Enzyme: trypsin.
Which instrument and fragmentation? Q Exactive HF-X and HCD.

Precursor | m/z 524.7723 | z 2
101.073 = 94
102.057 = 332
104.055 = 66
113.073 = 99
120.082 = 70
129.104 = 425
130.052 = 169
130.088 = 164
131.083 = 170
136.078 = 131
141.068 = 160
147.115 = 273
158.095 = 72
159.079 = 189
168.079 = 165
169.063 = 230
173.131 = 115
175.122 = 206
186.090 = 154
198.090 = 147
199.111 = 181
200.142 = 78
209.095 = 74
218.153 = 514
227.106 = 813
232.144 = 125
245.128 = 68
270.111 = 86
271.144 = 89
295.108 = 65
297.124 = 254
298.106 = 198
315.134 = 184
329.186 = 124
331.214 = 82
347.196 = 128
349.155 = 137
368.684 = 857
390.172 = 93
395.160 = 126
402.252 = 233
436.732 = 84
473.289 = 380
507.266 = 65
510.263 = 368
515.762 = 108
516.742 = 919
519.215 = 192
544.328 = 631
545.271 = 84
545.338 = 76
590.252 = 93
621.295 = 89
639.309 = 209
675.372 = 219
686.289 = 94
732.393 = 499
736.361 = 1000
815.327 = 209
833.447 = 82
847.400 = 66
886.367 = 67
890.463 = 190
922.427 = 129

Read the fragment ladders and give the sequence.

The precursor, m/z 524.7723 with charge state 2+, has neutral mass 1047.530 Da.

y ions, from the C-terminus, starting at water plus a proton (19.018):
y1 175.122: +156.104 = R
y2 232.144: +57.022 = G
y3 331.214: +99.070 = V
y4 402.252: +71.038 = A
y5 473.289: +71.037 = A
y6 544.328: +71.039 = A
y7 675.372: +131.044 = M
y8 732.393: +57.021 = G
y9 833.447: +101.054 = T
y10 890.463: +57.016 = G
Whole peptide (MH+) minus the last y ion: 158.07 = possibly A + S, or G + T

Combined: [158.07 Da]GTGMAAAVGR. These steps give only the mass of each gap.

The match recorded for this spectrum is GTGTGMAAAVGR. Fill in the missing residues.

158.07 Da is GT, whose residues add up to 158.069.
Total: 1047.513 Da calculated, 1047.530 Da from the precursor.

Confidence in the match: 99%
Peak labels: 544.33 y6, 732.39 y8, 473.29 y5, 402.25 y4, 675.37 y7, 175.12 y1, 890.46 y10, 159.08 b2, 131.08 a2, 141.07 b2-18, 198.09 b3-18, 232.14 y2, 515.76 prec-18^2, 436.73 y10-18^2, 331.21 y3, 833.45 y9, 158.10 y1-17, 104.06 M immonium